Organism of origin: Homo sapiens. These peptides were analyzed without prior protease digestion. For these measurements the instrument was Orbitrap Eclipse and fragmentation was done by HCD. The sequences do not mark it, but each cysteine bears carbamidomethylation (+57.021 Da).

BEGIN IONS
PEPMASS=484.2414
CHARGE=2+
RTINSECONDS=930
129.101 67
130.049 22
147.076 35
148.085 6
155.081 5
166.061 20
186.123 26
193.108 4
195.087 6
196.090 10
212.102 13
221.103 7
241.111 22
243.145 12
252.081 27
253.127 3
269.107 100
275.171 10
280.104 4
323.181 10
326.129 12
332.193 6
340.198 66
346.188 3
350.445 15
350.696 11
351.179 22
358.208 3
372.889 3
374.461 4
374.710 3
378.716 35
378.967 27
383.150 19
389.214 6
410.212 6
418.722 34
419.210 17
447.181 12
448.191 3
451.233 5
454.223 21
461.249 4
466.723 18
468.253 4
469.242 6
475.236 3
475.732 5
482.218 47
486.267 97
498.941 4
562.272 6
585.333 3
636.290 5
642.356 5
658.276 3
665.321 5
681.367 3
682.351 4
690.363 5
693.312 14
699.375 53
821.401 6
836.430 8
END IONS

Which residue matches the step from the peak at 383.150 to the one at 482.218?
Measured gap 99.068 versus residue mass 99.068: a match to valine (V).

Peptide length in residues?
Its length is 10 residues.

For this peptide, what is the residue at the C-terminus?
Glutamine [Q].

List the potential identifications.
MHGGVPGGKQ
Chance of being right: 0.99

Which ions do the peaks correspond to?
269.11 = b2, 486.27 = y5, 340.20 = internal-PGGK, 699.38 = y8, 482.22 = b5, 147.08 = y1, 418.72 = y9 2+, 186.12 = internal-GK, 130.05 = y1-NH3, 241.11 = a2, 351.18 = internal-HGGV, 454.22 = a5, 383.15 = b4, 693.31 = b8, 212.10 = internal-PGG, 243.15 = internal-GGK, 326.13 = b3, 275.17 = y2, 836.43 = y9, 389.21 = y4, 195.09 = internal-HG, 332.19 = y3, 469.24 = y5-NH3, 410.21 = y9-NH3 2+, 821.40 = b9, 155.08 = internal-PG, 636.29 = b7, 665.32 = a8, 475.73 = parent-NH3 2+, 642.36 = y7, 682.35 = y8-NH3, 585.33 = y6, 475.24 = parent-H2O 2+

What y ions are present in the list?
y1, y2, y3, y4, y5, y6, y7, y8 and y9.

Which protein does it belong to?
Extracellular glycoprotein lacritin (LACRT, Q9GZZ8), residues 106 to 115.